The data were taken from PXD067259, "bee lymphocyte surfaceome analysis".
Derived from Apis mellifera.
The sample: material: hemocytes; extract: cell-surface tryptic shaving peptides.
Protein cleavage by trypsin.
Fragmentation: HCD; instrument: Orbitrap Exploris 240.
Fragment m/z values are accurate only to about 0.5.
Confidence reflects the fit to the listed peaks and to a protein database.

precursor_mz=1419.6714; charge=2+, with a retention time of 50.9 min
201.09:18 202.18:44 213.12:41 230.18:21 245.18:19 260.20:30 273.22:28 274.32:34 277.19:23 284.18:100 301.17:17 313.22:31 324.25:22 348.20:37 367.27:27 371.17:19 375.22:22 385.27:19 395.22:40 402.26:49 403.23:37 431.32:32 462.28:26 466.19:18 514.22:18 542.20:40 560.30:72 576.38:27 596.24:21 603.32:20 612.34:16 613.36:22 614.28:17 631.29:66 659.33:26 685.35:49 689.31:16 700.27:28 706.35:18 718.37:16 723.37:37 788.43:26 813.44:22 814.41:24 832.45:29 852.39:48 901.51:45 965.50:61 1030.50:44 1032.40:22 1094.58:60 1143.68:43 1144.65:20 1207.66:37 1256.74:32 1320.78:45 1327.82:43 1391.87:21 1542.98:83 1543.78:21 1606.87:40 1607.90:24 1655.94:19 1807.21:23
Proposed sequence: SGGAEPDAFEASISQALLELEM(ox)NSDLK [99%]
Calculated mass: 2837.3277 Da; Error: +0.2 ppm; Intensity explained: 38%; Bonds covered: 19 of 26; Precursor neutral mass: 2837.328 Da; Order not shown by the fragments: S1-G3, P6-D7, E10-A11, S12-I13, S14-Q15, L26-K27
Annotated peaks:
y2 260.20
y3 375.22
y4 462.28
y5 576.38
y6 723.37
y7 852.39
y8 965.50
y9 1094.58
y10 1207.66
y11 1320.78
y12 1391.87
y14 1606.87
b3 202.18
b4 273.22
b5 402.26
b7 614.28
b8 685.35
b9 832.45
b11 1032.40
y6-NH3 706.35
b7-H2O 596.24
b9-H2O 814.41
a4 245.18
y14 isotope 1607.90